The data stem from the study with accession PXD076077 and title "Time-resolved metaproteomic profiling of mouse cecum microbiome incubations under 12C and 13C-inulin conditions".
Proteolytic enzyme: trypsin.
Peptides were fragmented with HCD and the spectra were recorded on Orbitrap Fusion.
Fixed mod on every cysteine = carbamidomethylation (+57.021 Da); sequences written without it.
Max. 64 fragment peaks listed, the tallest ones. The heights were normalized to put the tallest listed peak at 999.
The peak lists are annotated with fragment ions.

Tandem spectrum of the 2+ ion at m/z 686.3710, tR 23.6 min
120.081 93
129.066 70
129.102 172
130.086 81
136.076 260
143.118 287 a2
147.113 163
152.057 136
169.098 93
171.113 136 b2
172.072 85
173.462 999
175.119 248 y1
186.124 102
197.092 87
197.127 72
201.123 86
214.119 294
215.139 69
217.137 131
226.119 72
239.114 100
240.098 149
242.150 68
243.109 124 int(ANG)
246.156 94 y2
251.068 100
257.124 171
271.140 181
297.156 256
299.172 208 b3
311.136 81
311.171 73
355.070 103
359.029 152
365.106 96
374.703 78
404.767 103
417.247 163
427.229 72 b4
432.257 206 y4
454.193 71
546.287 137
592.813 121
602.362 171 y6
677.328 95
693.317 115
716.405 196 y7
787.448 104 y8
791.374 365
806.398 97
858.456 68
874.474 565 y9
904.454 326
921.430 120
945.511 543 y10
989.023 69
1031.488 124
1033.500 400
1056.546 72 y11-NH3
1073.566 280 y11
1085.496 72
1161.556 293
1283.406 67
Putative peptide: GLQQASANGISVAR
Estimated confidence: very high, 99%
Mods: none; Calculated mass: 1370.7266 Da; Error: +0.6 ppm; Share of listed intensity explained: 31%; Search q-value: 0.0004